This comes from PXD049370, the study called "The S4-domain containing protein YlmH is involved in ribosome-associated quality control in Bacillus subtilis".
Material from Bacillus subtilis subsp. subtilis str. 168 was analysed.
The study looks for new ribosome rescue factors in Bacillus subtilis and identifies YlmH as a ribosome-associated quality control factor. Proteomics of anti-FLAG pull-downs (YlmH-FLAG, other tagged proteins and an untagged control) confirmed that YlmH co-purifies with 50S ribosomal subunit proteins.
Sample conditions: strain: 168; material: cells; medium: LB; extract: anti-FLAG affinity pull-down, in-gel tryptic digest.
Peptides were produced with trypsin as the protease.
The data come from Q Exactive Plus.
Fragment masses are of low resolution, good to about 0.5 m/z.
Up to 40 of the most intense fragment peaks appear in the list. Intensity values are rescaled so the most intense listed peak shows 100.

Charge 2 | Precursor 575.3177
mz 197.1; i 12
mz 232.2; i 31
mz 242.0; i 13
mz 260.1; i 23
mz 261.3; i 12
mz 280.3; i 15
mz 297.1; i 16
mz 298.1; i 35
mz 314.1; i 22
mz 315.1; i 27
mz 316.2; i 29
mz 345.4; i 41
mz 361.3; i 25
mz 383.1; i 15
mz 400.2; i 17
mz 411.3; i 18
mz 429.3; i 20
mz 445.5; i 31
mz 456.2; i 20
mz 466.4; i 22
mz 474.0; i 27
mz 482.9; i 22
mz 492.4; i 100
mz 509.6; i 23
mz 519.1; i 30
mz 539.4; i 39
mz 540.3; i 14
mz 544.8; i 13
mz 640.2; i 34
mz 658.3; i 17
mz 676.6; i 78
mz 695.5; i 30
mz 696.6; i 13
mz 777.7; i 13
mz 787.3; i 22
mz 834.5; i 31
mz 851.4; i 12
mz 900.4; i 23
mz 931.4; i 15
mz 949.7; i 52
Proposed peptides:
* LSDGTLAFIGR	0.99
Precursor error: +1.6 ppm | Share of listed intensity explained: 45% | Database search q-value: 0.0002 | Protein's organism: Bacillus subtilis
Peak identities: y4+ 492.4, y6+ 676.6, y9+ 949.7, y3+ 345.4, b3-H2O+ 298.1, y8+ 834.5, y2+ 232.2, y10++ 519.1, b3+ 316.2, b5-H2O+ 456.2, b7+ 658.3, y7+ 777.7